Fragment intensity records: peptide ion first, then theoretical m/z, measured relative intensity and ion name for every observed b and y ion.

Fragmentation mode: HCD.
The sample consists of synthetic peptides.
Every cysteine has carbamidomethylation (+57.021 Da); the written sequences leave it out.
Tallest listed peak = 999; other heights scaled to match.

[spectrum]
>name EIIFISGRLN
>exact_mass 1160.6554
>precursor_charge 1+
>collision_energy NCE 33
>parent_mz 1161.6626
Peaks
243.134,595 (b2)
246.145,66 (y2)
356.218,999 (b3)
402.246,129 (y3)
459.267,71 (y4)
503.286,830 (b4)
546.299,141 (y5)
616.370,196 (b5)
659.383,90 (y6)
703.403,51 (b6)
806.452,75 (y7)
916.525,968 (b8)
1029.609,292 (b9)
1032.620,249 (y9)

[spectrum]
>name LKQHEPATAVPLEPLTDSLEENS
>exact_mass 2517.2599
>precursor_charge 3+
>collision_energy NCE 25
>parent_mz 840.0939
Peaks
106.050,14 (y1)
220.093,177 (y2)
242.186,12 (b2)
349.135,64 (y3)
402.722,17 (b7^2)
453.246,43 (b8^2)
478.178,23 (y4)
488.764,578 (b9^2)
507.304,20 (b4)
538.298,999 (b10^2)
586.825,86 (b11^2)
591.262,9 (y5)
636.346,121 (b5)
643.367,108 (b12^2)
678.294,9 (y6)
707.888,388 (b13^2)
733.399,8 (b6)
804.436,30 (b7)
812.956,59 (b15^2)
863.480,35 (b16^2)
894.369,11 (y8)
905.484,26 (b8)
920.994,45 (b17^2)
964.510,97 (b18^2)
976.521,151 (b9)
1021.052,64 (b19^2)
1075.589,568 (b10)
1085.573,92 (b20^2)
1104.505,218 (y10)
1150.094,101 (b21^2)
1207.116,9 (b22^2)
1233.548,27 (y11)
1285.726,22 (b12)
1346.632,12 (y12)
1414.769,107 (b13)
1443.685,237 (y13)

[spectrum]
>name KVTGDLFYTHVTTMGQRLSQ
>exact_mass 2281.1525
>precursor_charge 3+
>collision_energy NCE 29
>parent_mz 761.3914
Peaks
147.076,647 (y1)
228.171,167 (b2)
234.108,109 (y2)
386.240,38 (b4)
501.267,112 (b5)
581.798,508 (b10^2)
614.351,64 (b6)
629.322,179 (y11^2)
631.332,401 (b11^2)
679.846,105 (y12^2)
681.856,140 (b12^2)
688.374,466 (y6)
732.380,56 (b13^2)
819.414,178 (y7)
826.411,59 (b15^2)
834.912,84 (y14^2)
891.454,158 (y15^2)
920.462,329 (y8)
924.483,87 (b8)
968.491,92 (b17^2)
977.478,189 (y17^2)
1021.510,999 (y9)
1025.530,271 (b9)
1028.002,649 (y18^2)
1068.549,99 (b19^2)
1077.536,275 (y19^2)
1120.578,375 (y10)
1257.637,133 (y11)
1261.658,52 (b11)
1358.685,70 (y12)

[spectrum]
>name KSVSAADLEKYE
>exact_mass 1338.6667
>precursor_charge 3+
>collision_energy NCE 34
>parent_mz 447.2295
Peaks
148.060,525 (y1)
216.134,71 (b2)
272.658,17 (b6^2)
311.124,341 (y2)
315.203,130 (b3)
341.176,143 (y5^2)
402.235,158 (b4)
439.219,584 (y3)
473.272,999 (b5)
544.309,341 (b6)
568.261,723 (y4)
596.814,18 (b11^2)
659.336,790 (b7)
681.345,182 (y5)
772.420,42 (b8)
796.372,143 (y6)

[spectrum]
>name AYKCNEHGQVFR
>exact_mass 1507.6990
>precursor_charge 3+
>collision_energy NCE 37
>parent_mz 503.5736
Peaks
175.119,289 (y1)
235.108,50 (b2)
322.187,162 (y2)
363.203,9 (b3)
372.201,239 (y6^2)
421.256,184 (y3)
436.722,27 (y7^2)
452.193,33 (b7^2)
480.703,11 (b8^2)
493.744,87 (y8^2)
523.233,17 (b4)
544.733,16 (b9^2)
549.314,157 (y4)
573.759,505 (y9^2)
606.336,999 (y5)
637.807,324 (y10^2)
719.338,21 (y11^2)
743.395,406 (y6)
766.319,13 (b6)
872.437,126 (y7)
986.480,169 (y8)
1146.511,150 (y9)

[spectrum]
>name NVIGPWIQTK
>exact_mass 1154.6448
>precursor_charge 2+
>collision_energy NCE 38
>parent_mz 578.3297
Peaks
147.113,999 (y1)
214.119,717 (b2)
248.160,159 (y2)
327.203,88 (b3)
376.219,246 (y3)
386.721,86 (y6^2)
489.303,287 (y4)
675.382,137 (y5)
772.435,158 (y6)
829.457,367 (y7)
942.541,150 (y8)

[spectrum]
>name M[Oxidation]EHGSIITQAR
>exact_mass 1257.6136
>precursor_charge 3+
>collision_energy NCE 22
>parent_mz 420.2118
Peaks
175.119,28 (y1)
187.611,10 (y3^2)
238.135,127 (y4^2)
246.156,75 (y2)
277.085,5 (b2)
279.602,12 (b5^2)
294.677,71 (y5^2)
336.145,27 (b6^2)
351.219,5 (y6^2)
374.215,234 (y3)
392.687,27 (b7^2)
443.210,52 (b8^2)
471.166,11 (b4)
475.262,999 (y4)
491.775,4 (y9^2)
542.758,3 (b10^2)
558.198,93 (b5)
588.346,158 (y5)
671.282,595 (b6)
701.430,4 (y6)
784.366,111 (b7)
885.413,5 (b8)

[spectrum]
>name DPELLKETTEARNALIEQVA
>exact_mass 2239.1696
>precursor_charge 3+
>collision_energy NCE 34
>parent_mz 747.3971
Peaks
189.123,399 (y2)
213.087,128 (b2)
342.130,508 (b3)
446.225,30 (y4)
455.214,482 (b4)
568.298,332 (b5)
696.393,61 (b6)
749.381,96 (b13^2)
784.899,510 (b14^2)
825.435,64 (b7)
841.441,999 (b15^2)
897.983,584 (b16^2)
962.505,489 (b17^2)
1026.534,352 (b18^2)
1027.531,126 (b9)

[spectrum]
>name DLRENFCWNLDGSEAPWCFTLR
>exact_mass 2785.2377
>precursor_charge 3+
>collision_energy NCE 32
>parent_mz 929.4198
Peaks
175.119,91 (y1)
229.118,34 (b2)
288.203,44 (y2)
385.219,48 (b3)
389.251,41 (y3)
490.245,239 (y7^2)
525.763,44 (y8^2)
536.319,92 (y4)
618.267,30 (b9^2)
628.305,66 (b5)
674.809,77 (b10^2)
696.350,180 (y5)
775.373,165 (b6)
882.429,183 (y6)
935.404,289 (b7)
979.482,999 (y7)
1050.519,396 (y8)
1121.483,95 (b8)
1179.562,145 (y9)
1235.526,253 (b9)
1266.594,73 (y10)
1323.615,162 (y11)
1348.610,83 (b10)
1438.642,192 (y12)
1463.637,86 (b11)
1551.726,57 (y13)

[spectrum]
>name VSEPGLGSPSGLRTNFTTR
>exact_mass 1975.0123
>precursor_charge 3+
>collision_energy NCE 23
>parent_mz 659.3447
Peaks
187.108,55 (b2)
316.150,52 (b3)
583.309,55 (b6)
625.336,100 (y11^2)
638.326,73 (y5)
640.330,29 (b7)
668.852,58 (y12^2)
697.363,445 (y13^2)
727.362,12 (b8)
753.905,78 (y14^2)
782.416,123 (y15^2)
830.942,999 (y16^2)
895.463,104 (y17^2)
895.474,104 (y7)
938.979,104 (y18^2)

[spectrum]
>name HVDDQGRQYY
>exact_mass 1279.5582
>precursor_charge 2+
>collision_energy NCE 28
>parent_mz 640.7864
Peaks
182.081,24 (y1)
237.135,593 (b2)
345.145,25 (y2)
352.162,77 (b3)
404.688,20 (b7^2)
467.188,174 (b4)
468.718,76 (b8^2)
473.203,9 (y3)
550.249,207 (b9^2)
572.257,27 (y9^2)
595.247,31 (b5)
629.304,14 (y4)
652.269,11 (b6)
686.326,69 (y5)
808.370,22 (b7)
814.384,295 (y6)
929.411,172 (y7)
936.428,21 (b8)
1044.438,999 (y8)
1099.492,7 (b9)
1143.506,347 (y9)

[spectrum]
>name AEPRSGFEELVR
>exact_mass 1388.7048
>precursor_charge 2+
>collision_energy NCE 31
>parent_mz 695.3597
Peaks
175.119,155 (y1)
201.087,29 (b2)
274.187,4 (y2)
298.140,4 (b3)
387.271,57 (y3)
454.241,17 (b4)
502.228,7 (b9^2)
516.314,52 (y4)
541.273,4 (b5)
595.320,999 (y10^2)
645.357,4 (y5)
849.446,34 (y7)
874.405,43 (b8)
936.479,81 (y8)
1003.448,74 (b9)
1116.532,35 (b10)
1215.600,26 (b11)

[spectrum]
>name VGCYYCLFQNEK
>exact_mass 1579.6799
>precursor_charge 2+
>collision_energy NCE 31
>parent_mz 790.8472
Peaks
147.113,116 (y1)
157.097,105 (b2)
317.128,874 (b3)
390.198,447 (y3)
469.724,13 (y7^2)
480.191,88 (b4)
518.257,362 (y4)
551.255,27 (y8^2)
632.787,8 (y9^2)
643.254,39 (b5)
665.325,718 (y5)
712.802,27 (y10^2)
741.313,8 (y11^2)
778.409,457 (y6)
803.285,19 (b6)
916.369,22 (b7)
938.440,914 (y7)
1063.438,14 (b8)
1101.503,999 (y8)
1264.567,495 (y9)
1424.597,39 (y10)
1481.619,147 (y11)